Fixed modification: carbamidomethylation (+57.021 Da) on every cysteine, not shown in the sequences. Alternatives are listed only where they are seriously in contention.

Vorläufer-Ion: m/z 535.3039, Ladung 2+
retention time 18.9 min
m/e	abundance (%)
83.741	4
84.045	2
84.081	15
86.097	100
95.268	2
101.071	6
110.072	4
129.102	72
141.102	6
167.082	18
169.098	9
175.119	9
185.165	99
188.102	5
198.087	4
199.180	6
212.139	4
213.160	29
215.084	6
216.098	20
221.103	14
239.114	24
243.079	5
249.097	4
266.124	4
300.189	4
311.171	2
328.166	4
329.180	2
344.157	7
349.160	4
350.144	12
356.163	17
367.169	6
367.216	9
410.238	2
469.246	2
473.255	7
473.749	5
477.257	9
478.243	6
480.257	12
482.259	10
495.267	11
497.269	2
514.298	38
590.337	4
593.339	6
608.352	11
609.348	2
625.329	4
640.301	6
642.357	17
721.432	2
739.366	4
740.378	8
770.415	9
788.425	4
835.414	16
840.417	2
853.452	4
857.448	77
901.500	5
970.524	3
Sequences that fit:
1. VISQQPLER, 99%
Modified residues: none
Chemical formula: C46H80N14O15
Monoisotopic mass: 1068.5928 Da
Precursor mass error: +0.5 ppm
Cleavages seen: 6 of 8
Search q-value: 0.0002
Protein match: Myosin heavy chain, muscle (PSYICH_LOCUS1747, A0A9P0CBR1)
Protein positions: 272-280
Protein's organism: Psylliodes chrysocephalus
Order taken from the database: P6-E8
Fragment assignments: {"86.097": "immonium L/I", "185.165": "a2", "857.448": "y7", "514.298": "y4", "213.160": "b2", "216.098": "SQ internal", "642.357": "y5", "770.415": "y6", "175.119": "y1", "477.257": "y8-NH3 2+", "344.157": "SQQ internal", "101.071": "immonium Q", "188.102": "SQ-CO internal", "198.087": "SQ-H2O internal", "625.329": "y5-NH3", "300.189": "b3", "970.524": "y8", "840.417": "y7-NH3", "311.171": "ISQ-H2O internal", "329.180": "ISQ internal", "497.269": "y4-NH3", "410.238": "b4-H2O", "84.045": "immonium E-H2O"}

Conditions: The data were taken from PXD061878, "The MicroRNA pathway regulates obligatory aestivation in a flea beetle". The sample material stems from Psylliodes chrysocephalus. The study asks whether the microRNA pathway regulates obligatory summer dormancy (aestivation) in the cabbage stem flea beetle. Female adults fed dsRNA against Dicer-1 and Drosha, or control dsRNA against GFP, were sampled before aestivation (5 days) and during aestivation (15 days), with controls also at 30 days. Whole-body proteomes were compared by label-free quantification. Conditions of this sample: material: whole body, adult females (pool of 4). The protease used was trypsin. Spectra were acquired by HCD fragmentation; the instrument was Q Exactive.